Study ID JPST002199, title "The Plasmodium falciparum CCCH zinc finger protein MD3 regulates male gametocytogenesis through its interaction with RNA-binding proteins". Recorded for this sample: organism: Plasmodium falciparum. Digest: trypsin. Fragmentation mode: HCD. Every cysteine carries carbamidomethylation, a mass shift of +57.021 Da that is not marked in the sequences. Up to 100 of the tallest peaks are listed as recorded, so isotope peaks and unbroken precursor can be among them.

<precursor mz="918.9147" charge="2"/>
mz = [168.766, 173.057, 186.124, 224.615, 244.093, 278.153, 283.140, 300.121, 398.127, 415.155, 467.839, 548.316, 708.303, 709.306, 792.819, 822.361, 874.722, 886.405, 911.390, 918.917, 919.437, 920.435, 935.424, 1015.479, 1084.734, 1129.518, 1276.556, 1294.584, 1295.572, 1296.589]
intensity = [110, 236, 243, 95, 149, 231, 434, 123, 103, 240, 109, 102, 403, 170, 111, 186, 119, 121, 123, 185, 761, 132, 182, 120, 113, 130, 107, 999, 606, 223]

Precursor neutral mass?
The neutral mass is 1835.815 Da, from (m/z − 1.00728) × 2.

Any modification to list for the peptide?
No modifications to list.

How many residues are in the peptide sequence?
A total of 17 residues.

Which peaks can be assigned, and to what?
278.153 y2
708.303 y6
822.361 y7
935.424 y8
1294.584 y11
173.057 b2
244.093 b3
415.155 b5
1015.479 b10
1129.518 b11
1276.556 y11-H2O
398.127 b5-NH3
918.917 precursor++
186.124 internal-GK
300.121 internal-PDS
709.306 y6 iso1

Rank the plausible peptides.
DGANGKPFDINPDSMMK (0.99)

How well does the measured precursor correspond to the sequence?
Using the theoretical m/z of 918.9164, one obtains an error of -1.8 ppm.

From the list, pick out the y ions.
y2, y6, y7, y8 and y11.